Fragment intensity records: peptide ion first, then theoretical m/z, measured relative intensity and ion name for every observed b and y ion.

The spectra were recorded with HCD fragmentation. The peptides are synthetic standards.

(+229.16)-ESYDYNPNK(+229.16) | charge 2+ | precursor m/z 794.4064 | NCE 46
359.213; 47 (b1),
376.276; 32 (y1),
446.245; 31 (b2),
490.319; 12 (y2),
587.371; 43 (y3),
609.308; 9 (b3),
701.414; 6 (y4),
724.335; 100 (b4),
887.398; 9 (b5),
1001.441; 11 (b6)

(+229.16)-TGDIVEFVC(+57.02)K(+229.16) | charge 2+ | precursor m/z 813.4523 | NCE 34
331.218; 11 (b1),
376.276; 30 (y1),
503.266; 100 (b3),
536.306; 39 (y2),
616.350; 23 (b4),
635.375; 19 (y3),
715.419; 26 (b5),
782.443; 28 (y4),
844.461; 38 (b6),
911.486; 27 (y5),
991.530; 30 (b7),
1010.554; 22 (y6),
1090.598; 28 (b8),
1123.638; 49 (y7),
1250.629; 8 (b9),
1295.687; 22 (y9)

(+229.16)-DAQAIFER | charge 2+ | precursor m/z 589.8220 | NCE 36
175.119; 84 (y1),
304.162; 6 (y2),
345.197; 32 (b1),
416.234; 11 (b2),
451.230; 8 (y3),
544.293; 38 (b3),
564.314; 6 (y4),
615.330; 100 (b4),
635.351; 10 (y5),
728.414; 70 (b5),
763.410; 9 (y6),
834.447; 68 (y7),
875.482; 25 (b6),
1004.525; 23 (b7)

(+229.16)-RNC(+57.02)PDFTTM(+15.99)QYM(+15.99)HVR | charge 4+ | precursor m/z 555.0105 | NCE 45
175.119; 25 (y1),
206.127; 3 (y3 2+),
250.661; 2 (b2 2+),
274.187; 10 (y2),
330.676; 8 (b3 2+),
379.202; 2 (b4 2+),
386.271; 2 (b1),
411.246; 14 (y3),
436.716; 100 (b5 2+),
500.314; 4 (b2),
510.250; 13 (b6 2+),
558.282; 4 (y4),
560.774; 10 (b7 2+),
611.298; 7 (b8 2+),
660.345; 1 (b3),
684.816; 1 (b9 2+),
721.345; 2 (y5),
872.425; 7 (b5),
1019.493; 2 (b6),
1120.541; 2 (b7)

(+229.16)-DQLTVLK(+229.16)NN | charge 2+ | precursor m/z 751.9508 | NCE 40
133.061; 3 (y1),
345.197; 100 (b1),
473.256; 63 (b2),
586.340; 40 (b3),
604.362; 22 (y3),
628.903; 10 (b7 2+),
685.924; 6 (b8 2+),
687.387; 53 (b4),
717.446; 21 (y4),
786.456; 35 (b5),
816.514; 9 (y5),
899.540; 20 (b6),
917.562; 12 (y6),
1030.646; 5 (y7),
1158.704; 4 (y8)

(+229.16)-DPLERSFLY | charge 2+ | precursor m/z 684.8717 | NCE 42
182.081; 6 (y1),
295.165; 5 (y2),
345.197; 88 (b1),
420.742; 13 (b5 2+),
442.250; 14 (b2),
464.258; 6 (b6 2+),
537.793; 6 (b7 2+),
555.334; 38 (b3),
594.335; 3 (b8 2+),
684.377; 24 (b4),
685.367; 39 (y5),
814.409; 4 (y6),
927.493; 3 (y7),
1024.546; 100 (y8)

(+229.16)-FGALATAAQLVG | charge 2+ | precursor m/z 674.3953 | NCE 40
175.108; 8 (y2),
288.192; 2 (y3),
377.239; 10 (b1),
434.260; 7 (b2),
505.297; 58 (b3),
618.381; 100 (b4),
689.418; 95 (b5),
790.466; 65 (b6),
843.493; 17 (y9),
861.503; 53 (b7),
914.531; 2 (y10),
932.540; 52 (b8),
1060.599; 22 (b9)